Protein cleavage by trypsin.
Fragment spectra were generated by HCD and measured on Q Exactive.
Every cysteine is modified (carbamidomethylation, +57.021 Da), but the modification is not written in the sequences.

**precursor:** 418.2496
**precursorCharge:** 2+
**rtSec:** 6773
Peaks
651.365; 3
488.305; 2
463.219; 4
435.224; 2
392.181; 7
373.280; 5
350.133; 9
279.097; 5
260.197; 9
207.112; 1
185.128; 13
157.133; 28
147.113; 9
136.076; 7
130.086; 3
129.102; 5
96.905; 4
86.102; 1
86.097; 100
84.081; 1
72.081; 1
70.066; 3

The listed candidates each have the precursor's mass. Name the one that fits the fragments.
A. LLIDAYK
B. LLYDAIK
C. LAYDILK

LAYDILK, option C.

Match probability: 0.99
Fragment ions: 84.081 (imm K-NH3), 86.097 (imm L/I), 129.102 (y1-H2O), 130.086 (y1-NH3), 136.076 (imm Y), 147.113 (y1), 157.133 (a2), 185.128 (b2), 260.197 (y2), 279.097 (internal-YD), 350.133 (internal-AYD), 373.280 (y3), 392.181 (internal-YDI), 435.224 (a4), 463.219 (b4), 488.305 (y4), 651.365 (y5)